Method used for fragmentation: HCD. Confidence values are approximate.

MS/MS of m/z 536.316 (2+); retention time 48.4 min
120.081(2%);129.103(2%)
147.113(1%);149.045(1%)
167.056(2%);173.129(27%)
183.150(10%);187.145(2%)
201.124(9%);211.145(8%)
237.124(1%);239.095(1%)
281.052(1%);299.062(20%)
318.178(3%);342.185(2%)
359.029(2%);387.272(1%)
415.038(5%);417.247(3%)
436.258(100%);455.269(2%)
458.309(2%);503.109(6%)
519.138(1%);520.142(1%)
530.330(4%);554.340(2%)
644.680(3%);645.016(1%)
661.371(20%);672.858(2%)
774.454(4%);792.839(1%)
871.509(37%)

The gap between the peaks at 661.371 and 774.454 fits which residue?
For a gap of 113.083, the match is leucine or isoleucine (L/I), with residue mass 113.084.

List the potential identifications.
TVPIMLVGNK
P(correct): 99%

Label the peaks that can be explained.
y1-H2O at 129.103; y1 at 147.113; a2 at 173.129; int. PI-CO at 183.150; b2 at 201.124; int. PI at 211.145; y3 at 318.178; int. PIM at 342.185; y4 at 417.247; y8^2 at 436.258; int. PIML at 455.269; y5 at 530.330; int. PIMLV at 554.340; y6 at 661.371; y7 at 774.454; y8 at 871.509

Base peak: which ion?
The ion observed at m/z 436.258 is y8^2. It represents the last 8 residues (PIMLVGNK), charge 2+.

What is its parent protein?
Ras and EF-hand domain-containing protein (RASEF, Q8IZ41), residues 646 to 655.

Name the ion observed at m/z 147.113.
The peak at m/z 147.113 comes from y1, that is, the last residue (K), charge 1+.

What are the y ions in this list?
y1, y3, y4, y5, y6, y7 and y8.